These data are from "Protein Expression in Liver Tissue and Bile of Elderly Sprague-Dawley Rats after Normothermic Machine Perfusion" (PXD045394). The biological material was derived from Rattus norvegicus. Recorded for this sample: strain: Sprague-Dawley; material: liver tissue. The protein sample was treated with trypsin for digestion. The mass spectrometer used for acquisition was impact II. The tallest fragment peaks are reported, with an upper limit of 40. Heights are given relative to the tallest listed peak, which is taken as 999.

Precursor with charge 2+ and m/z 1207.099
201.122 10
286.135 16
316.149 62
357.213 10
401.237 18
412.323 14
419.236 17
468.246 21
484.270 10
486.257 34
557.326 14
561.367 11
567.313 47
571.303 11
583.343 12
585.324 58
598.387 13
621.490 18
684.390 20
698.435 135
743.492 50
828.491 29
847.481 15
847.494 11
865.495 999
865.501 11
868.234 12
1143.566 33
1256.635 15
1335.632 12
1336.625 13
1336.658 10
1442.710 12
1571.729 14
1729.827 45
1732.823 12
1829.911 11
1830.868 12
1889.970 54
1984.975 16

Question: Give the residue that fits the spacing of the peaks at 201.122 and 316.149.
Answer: Peak-to-peak difference 115.027; matches aspartate (D), residue mass 115.027.

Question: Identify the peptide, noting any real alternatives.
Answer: TVDIGVVSAEDALNYGFSGVMLR, probability 99%

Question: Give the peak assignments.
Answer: 201.122 is b2+ | 316.149 is b3+ | 357.213 is internal VVSA | 419.236 is y3+ | 468.246 is b5-H2O+ | 486.257 is b5+ | 557.326 is a6+ | 567.313 is b6-H2O+ | 585.324 is b6+ | 684.390 is b7+ | 1143.566 is y10+ | 1256.635 is y11+ | 1442.710 is y13+ | 1571.729 is y14+ | 1729.827 is y16+ | 1984.975 is y19+

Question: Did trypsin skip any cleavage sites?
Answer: None.